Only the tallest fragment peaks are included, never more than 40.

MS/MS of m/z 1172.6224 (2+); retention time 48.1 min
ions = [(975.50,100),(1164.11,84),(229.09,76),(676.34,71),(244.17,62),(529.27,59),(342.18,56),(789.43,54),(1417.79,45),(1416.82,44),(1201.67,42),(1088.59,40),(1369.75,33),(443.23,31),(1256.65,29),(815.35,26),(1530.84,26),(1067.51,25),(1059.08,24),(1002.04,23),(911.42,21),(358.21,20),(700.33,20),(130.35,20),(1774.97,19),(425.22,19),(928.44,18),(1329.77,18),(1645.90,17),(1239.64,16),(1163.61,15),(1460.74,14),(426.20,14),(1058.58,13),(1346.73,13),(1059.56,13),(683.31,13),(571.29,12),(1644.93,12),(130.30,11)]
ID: NNLTQEDISKLIWLFGNNPK 99%
Molecular formula: C106H166N28O32
Monoisotopic mass: 2343.2223 Da
Error: +3.4 ppm
Bond coverage: 16 of 19
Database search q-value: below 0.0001
Protein: Phosphoribosylformylglycinamidine synthase (purL, F0RIM6)
Order not shown by the fragments: G16-N17, P19-K20
Fragment annotation: {"y2": 244.17, "y3": 358.21, "y5": 529.27, "y6": 676.34, "y7": 789.43, "y8": 975.50, "y9": 1088.59, "y10": 1201.67, "y11": 1329.77, "y12": 1416.82, "y14": 1644.93, "y17++": 1002.04, "y18++": 1058.58, "b2": 229.09, "b3": 342.18, "b4": 443.23, "b5": 571.29, "b6": 700.33, "b7": 815.35, "b8": 928.44, "b11": 1256.65, "b12": 1369.75, "b4-H2O": 425.22, "b4-NH3": 426.20, "b6-NH3": 683.31, "b8-NH3": 911.42, "b11-NH3": 1239.64, "p-H2O++": 1163.61, "p-NH3++": 1164.11, "y18++ iso1": 1059.08}

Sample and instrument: The study's record names Cellulophaga lytica and Pseudosulfitobacter pseudonitzschiae. Recorded for this sample: material: cells from agar colonies; medium: RMAR agar (1.2% agar). enzyme=trypsin. Instrument and fragmentation method: Orbitrap Exploris 480, HCD.